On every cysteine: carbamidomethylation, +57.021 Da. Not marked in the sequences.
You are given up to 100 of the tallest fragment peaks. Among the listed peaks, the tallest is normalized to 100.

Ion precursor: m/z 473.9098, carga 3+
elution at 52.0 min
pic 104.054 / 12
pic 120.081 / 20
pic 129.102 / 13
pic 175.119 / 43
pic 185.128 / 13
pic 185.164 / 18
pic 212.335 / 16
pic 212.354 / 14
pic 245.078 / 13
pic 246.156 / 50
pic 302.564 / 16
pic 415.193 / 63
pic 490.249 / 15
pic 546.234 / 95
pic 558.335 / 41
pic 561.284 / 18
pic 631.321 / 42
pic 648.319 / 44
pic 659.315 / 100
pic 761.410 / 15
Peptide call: REEMLLSADEVK
Conf.: near certain, 99%
Formula: C59H102N16O22S | Calculated mass: 1418.7075 Da | Explained intensity: 65% | From protein: Transcription termination factor Rho (rho, A0A4Y4B8I8) | Position in protein: 568-579 | Precursor neutral mass: 1418.708 Da | Residues the ladder does not order: R1-E3, D9-K12
Fragment assignments: 104.054 is immonium M | 129.102 is y1-H2O | 245.078 is int DE | 415.193 is b3 | 490.249 is y4 | 546.234 is b4 | 561.284 is y5 | 631.321 is a5 | 648.319 is y6 | 659.315 is b5 | 761.410 is y7

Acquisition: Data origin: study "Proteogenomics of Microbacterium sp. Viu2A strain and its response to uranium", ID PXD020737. Sample source (organism): Microbacterium sp. Conditions of this sample: strain: Viu2A. Enzyme used for proteolysis: trypsin. Spectrometer: Q Exactive HF.